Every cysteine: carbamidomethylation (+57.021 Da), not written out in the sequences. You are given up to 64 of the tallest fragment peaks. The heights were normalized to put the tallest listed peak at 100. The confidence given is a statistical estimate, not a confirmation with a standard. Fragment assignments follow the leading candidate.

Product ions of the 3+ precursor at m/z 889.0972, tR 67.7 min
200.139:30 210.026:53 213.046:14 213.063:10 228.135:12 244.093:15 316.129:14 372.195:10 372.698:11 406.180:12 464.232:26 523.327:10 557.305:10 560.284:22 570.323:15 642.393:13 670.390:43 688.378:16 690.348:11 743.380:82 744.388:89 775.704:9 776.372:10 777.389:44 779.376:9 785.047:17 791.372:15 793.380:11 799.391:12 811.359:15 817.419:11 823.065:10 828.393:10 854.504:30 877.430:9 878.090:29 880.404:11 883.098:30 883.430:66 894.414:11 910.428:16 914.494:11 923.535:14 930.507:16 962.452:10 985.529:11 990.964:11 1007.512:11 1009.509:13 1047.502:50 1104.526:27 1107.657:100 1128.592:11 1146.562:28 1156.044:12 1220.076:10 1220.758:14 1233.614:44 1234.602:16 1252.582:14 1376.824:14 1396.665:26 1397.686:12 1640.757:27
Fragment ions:
mz,ion
560.284,y4
688.378,y5
817.419,y6
930.507,y7
1233.614,y10
1396.665,y11
228.135,b2
828.393,b7
464.232,b8^2
811.359,b7-17
406.180,b7-17^2
910.428,b8-17
1009.509,b9-17
1252.582,b11-17
200.139,a2
883.098,p-18^3
883.430,p-17^3
Hits:
  QVKDNENVVNEYSSELEKHQLY - 90%
Theoretical neutral mass: 2664.2667 Da
Mass error: +1.1 ppm
Share of listed intensity explained: 27%
Cleavages seen: 9 of 21
Protein: Fibrinogen beta chain (FGB, P02675)
Position in protein: 161-182
Measured neutral mass: 2664.270 Da

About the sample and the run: The sample under study is from Homo sapiens. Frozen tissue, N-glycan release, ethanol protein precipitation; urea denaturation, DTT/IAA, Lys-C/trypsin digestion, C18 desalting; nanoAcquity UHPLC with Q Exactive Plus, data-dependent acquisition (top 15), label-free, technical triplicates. The sample: material: lung tissue; clinical group: adjacent non-malignant lung tissue; method: nanoLC-MS/MS, Q Exactive Plus, data-dependent, label-free. Peptides were fragmented with HCD.